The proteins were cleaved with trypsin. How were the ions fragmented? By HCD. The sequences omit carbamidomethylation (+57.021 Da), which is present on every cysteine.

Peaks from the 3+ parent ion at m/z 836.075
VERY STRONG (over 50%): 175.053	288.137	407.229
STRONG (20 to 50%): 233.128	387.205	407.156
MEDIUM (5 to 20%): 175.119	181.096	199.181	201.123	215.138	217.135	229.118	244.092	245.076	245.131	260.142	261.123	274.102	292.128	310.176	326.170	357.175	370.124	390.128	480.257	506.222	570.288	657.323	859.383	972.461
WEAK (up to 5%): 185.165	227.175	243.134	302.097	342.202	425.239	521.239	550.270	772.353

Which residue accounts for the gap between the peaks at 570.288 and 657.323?
Subtraction gives 87.035, which matches the residue mass of serine (S) (87.032).

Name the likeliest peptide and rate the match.
(carb)-MLVYQDLLTGDELLSDSYPYK
ID confidence: 90%
Could also be: none

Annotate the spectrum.
175.053 is b1, 199.181 is internal-LL-28, 201.123 is internal-LS, 215.138 is internal-LT, 227.175 is internal-LL, 229.118 is internal-DL, 233.128 is internal-YP-28, 243.134 is internal-EL, 244.092 is internal-QD, 245.076 is internal-DE, 260.142 is a2, 261.123 is internal-YP, 274.102 is internal-TGD, 288.137 is b2, 292.128 is internal-YQ, 302.097 is internal-GDE, 310.176 is y2, 342.202 is internal-DLL, 357.175 is internal-QDL, 387.205 is b3, 407.156 is internal-YQD, 407.229 is y3, 506.222 is internal-VYQD, 550.270 is b4, 570.288 is y4, 657.323 is y5, 772.353 is y6, 859.383 is y7, 972.461 is y8

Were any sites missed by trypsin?
None present.